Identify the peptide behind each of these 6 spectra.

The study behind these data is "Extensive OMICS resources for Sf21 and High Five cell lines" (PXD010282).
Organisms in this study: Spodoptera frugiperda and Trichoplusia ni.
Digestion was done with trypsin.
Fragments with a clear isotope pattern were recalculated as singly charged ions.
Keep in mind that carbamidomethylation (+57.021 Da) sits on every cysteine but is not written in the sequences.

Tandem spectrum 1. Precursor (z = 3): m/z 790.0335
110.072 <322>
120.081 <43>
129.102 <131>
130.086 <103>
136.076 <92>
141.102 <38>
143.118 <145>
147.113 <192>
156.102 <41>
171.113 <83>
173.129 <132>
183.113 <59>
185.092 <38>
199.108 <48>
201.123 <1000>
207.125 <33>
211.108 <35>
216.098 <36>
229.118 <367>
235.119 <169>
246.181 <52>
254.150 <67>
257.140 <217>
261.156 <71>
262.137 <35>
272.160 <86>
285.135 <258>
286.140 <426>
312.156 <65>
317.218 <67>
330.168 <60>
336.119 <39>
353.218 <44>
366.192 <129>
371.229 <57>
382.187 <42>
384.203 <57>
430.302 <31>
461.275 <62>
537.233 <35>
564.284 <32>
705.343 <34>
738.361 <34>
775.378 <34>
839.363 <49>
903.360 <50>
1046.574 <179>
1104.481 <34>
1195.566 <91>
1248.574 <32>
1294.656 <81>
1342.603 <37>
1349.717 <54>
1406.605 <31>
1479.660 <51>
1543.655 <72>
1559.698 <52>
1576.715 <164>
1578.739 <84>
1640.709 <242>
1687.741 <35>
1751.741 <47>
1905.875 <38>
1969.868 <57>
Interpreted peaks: y1 +K (147.113); y2 +N (261.156); y4 +M(ox)E (537.233); y7 +HND (903.360); y11 (1406.605); y12 +H (1543.655); y13 +P (1640.709); y16 +TVE (1969.868); b2 +DI (229.118); b3 +G (286.140); y1-H2O (129.102); y1-NH3 (130.086); y7-CH4SO (839.363); y11-CH4SO (1342.603); y12-CH4SO (1479.660); y13-CH4SO (1576.715); y14-H2O (1751.741); y16-CH4SO (1905.875); b2-H2O (211.108); a2 (201.123); int. IG-CO (143.118); int. IG (171.113); int. PH-CO (207.125); int. PH (235.119); int. GIT-H2O (254.150); int. HF-CO (257.140); int. GIT (272.160); int. HF (285.135); int. TVE-H2O (312.156); int. TVE (330.168); int. GITV (371.229); int. PHF (382.187); int. PHFLQD (738.361); imm H (110.072); imm F (120.081)
Candidate sequences:
1. DIGITVEPHFLQDHNDM(ox)ENK (near certain, 99%)
Theoretical neutral mass: 2367.0801 Da | Precursor mass error: -0.6 ppm | Explained intensity: 74% | Backbone bonds with an ion: 10 of 19 | Order not fixed by the main ion series: D1-I2, T5-E7, F10-D13, H14-D16, M17-E18

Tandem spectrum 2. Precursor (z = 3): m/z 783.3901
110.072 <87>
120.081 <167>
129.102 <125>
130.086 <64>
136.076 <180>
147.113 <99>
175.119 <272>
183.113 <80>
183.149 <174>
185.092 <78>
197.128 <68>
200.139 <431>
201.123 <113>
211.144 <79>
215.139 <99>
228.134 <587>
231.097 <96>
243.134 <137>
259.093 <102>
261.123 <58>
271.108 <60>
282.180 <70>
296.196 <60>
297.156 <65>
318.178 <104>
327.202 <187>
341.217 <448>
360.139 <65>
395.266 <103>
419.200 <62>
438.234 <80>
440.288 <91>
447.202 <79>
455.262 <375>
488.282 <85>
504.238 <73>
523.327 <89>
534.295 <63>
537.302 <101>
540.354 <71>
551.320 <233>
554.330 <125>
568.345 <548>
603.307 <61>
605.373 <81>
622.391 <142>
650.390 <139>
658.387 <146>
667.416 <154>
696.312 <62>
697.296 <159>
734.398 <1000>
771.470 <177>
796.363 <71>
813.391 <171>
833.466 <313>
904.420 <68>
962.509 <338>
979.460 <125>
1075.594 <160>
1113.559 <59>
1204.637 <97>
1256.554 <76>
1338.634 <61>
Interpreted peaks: y1 +R (175.119); y5 (734.398); y6 +V (833.466); y7 +E (962.509); y8 +L (1075.594); y9 +E (1204.637); b7 (813.391); b4-NH3 (419.200); b6-H2O (696.312); b6-NH3 (697.296); b7-NH3 (796.363); b11-NH3 (1256.554); int. TEE (360.139); int. PYW (447.202); imm H (110.072); imm Y (136.076)
Candidate sequences:
1. QHGLYDVTTEELEVPYWLR (very likely, 90%)
Theoretical neutral mass: 2347.1485 Da | Precursor mass error: +0.0 ppm | Explained intensity: 32% | Backbone bonds with an ion: 7 of 18 | Order not fixed by the main ion series: Q1-V7, T8-E10, P15-L18

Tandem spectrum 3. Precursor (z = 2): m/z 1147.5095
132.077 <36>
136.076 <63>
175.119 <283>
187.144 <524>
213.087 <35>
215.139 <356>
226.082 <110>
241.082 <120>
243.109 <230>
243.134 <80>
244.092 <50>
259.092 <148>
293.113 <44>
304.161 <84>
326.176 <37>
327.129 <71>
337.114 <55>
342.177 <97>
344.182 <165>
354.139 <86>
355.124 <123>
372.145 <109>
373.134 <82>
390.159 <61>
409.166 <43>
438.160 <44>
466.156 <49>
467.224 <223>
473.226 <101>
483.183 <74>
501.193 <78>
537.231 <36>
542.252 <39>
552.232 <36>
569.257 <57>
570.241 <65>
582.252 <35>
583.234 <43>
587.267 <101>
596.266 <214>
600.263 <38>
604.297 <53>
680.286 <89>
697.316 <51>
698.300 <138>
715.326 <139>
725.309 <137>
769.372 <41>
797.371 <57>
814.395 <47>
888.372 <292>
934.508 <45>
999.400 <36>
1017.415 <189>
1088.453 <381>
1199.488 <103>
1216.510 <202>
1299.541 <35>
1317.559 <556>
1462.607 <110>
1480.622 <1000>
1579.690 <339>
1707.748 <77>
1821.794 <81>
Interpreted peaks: y1 +R (175.119); y2 +E (304.161); y3 +Y (467.224); y4 +E (596.266); y5 +E (725.309); y6 +Y (888.372); y7 +E (1017.415); y8 +A (1088.453); y9 +Q (1216.510); y10 +T (1317.559); y11 +Y (1480.622); y12 +V (1579.690); y13 +Q (1707.748); y14 +N (1821.794); b2 +TL (215.139); b3 +E (344.182); b4 +E (473.226); b5 +N (587.267); b6 +Q (715.326); b7 +V (814.395); y7-H2O (999.400); y9-NH3 (1199.488); y10-H2O (1299.541); y11-H2O (1462.607); b5-H2O (569.257); b5-NH3 (570.241); b6-H2O (697.316); b6-NH3 (698.300); b7-NH3 (797.371); a2 (187.144); int. EN-H2O (226.082); int. EE-H2O (241.082); int. NQ (243.109); int. LE (243.134); int. EN (244.092); int. EE (259.092); int. EY (293.113); int. NQV (342.177); int. EEN-H2O (355.124); int. EEN (373.134); int. EENQ (501.193); imm Y (136.076)
Candidate sequences:
1. TLEENQVYTQAEYEEYER (near certain, 99%)
Theoretical neutral mass: 2293.0023 Da | Precursor mass error: +1.0 ppm | Explained intensity: 86% | Backbone bonds with an ion: 16 of 17 | Order not fixed by the main ion series: T1-L2

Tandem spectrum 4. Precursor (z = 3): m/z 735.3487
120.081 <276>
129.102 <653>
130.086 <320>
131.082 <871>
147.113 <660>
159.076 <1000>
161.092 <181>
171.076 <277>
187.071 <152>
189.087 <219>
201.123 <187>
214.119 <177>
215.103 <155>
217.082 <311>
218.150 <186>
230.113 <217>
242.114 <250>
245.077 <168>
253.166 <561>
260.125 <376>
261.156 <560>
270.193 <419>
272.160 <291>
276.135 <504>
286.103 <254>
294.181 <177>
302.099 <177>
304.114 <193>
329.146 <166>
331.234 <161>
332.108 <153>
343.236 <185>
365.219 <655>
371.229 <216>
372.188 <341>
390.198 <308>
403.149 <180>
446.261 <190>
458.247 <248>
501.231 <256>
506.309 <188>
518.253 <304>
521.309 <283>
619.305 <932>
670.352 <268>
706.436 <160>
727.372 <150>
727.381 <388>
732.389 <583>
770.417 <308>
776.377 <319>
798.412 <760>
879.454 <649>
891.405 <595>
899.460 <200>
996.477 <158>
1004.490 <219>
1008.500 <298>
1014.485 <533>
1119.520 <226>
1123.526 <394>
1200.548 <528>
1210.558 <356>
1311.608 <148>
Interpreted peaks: y1 +K (147.113); y3 +AI (331.234); y4 +D (446.261); y7 +NTD (776.377); y8 +D (891.405); y9 +L (1004.490); y10 +D (1119.520); b2 +IR (270.193); b6 (670.352); b7 +G (727.372); b8 +A (798.412); b9 +T (899.460); b10 +D (1014.485); b12 +AD (1200.548); y1-H2O (129.102); y1-NH3 (130.086); b2-NH3 (253.166); b10-H2O (996.477); a8 (770.417); int. GAT (230.113); int. SSE-H2O (286.103); int. DAD (302.099); int. SSE (304.114); int. TDD (332.108); int. TDAD (403.149)
Candidate sequences:
1. IRPSSEGATDADLDNTDDAIK (near certain, 98%)
Theoretical neutral mass: 2203.0240 Da | Precursor mass error: +0.1 ppm | Explained intensity: 39% | Backbone bonds with an ion: 13 of 20 | Order not fixed by the main ion series: I1-R2, P3-E6, N15-D17, A19-I20

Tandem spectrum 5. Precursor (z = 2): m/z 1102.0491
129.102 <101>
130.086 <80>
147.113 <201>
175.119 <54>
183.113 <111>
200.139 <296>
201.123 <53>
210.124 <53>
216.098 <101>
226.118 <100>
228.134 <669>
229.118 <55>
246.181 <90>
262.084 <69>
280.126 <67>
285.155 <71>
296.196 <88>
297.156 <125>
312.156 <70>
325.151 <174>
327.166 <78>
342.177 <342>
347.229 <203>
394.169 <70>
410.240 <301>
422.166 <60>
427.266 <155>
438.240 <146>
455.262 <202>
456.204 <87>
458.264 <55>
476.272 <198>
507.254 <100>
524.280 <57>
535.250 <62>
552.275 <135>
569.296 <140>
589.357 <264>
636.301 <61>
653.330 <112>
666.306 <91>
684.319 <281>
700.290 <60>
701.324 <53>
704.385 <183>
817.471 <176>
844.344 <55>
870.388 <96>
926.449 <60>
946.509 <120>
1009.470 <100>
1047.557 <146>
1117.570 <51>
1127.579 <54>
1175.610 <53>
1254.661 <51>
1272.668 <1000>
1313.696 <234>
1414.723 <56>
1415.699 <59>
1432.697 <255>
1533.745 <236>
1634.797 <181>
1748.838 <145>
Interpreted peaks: y1 +K (147.113); y2 +V (246.181); y3 +T (347.229); y4 +E (476.272); y5 +I (589.357); y6 +D (704.385); y7 +L (817.471); y8 +E (946.509); y9 +T (1047.557); y10 +Q (1175.610); y11 +P (1272.668); y12 +C (1432.697); y13 +T (1533.745); y14 +T (1634.797); y15 +N (1748.838); b3 +GGI (228.134); b4 +N (342.177); b5 +L (455.262); y1-H2O (129.102); y1-NH3 (130.086); y4-H2O (458.264); y11-H2O (1254.661); b3-H2O (210.124); b4-NH3 (325.151); b6-NH3 (552.275); b7-NH3 (653.330); a3 (200.139); a5 (427.266); int. TV-H2O (183.113); int. TV (201.123); int. NT (216.098); int. PQ (226.118); int. LD (229.118); int. TC (262.084); int. GIN (285.155); int. PQT (327.166); int. PQTEL (569.296); int. PQTELD (684.319)
Candidate sequences:
1. GGINLNTTCPQTELDIETVK (near certain, 99%)
Theoretical neutral mass: 2202.0838 Da | Precursor mass error: -0.1 ppm | Explained intensity: 75% | Backbone bonds with an ion: 17 of 19 | Order not fixed by the main ion series: G1-I3

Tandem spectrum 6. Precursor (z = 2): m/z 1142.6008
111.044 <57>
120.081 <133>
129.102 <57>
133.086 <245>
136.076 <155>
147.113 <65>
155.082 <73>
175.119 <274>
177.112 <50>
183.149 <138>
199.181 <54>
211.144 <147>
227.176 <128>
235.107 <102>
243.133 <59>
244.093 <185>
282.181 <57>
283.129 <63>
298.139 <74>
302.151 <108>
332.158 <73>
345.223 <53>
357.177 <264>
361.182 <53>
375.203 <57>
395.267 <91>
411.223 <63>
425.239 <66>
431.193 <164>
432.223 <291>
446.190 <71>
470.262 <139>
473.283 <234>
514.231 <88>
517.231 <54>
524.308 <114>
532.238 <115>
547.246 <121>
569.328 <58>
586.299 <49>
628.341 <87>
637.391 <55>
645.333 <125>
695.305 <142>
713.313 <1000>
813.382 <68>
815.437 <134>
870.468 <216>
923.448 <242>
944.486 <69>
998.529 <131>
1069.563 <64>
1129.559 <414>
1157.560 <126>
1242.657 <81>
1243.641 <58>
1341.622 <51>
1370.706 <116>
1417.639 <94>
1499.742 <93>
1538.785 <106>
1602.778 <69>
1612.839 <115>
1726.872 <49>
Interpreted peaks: y1 +R (175.119); y3 +AE (375.203); y4 +G (432.223); y5 +D (547.246); y8 +PLL (870.468); y10 +GA (998.529); y11 +A (1069.563); y16 (1602.778); b2 +DQ (244.093); b3 +L (357.177); b4 +L (470.262); b5 +V (569.328); y16-CH4SO (1538.785); int. APL (282.181); int. APLL (395.267)
Candidate sequences:
1. DQLLVLGDTM(ox)LAGAPLLDGAER (near certain, 99%)
Theoretical neutral mass: 2283.1780 Da | Precursor mass error: +3.9 ppm | Explained intensity: 26% | Backbone bonds with an ion: 12 of 21 | Order not fixed by the main ion series: D1-Q2, G7-L11, G13-A14, P15-L17, A20-E21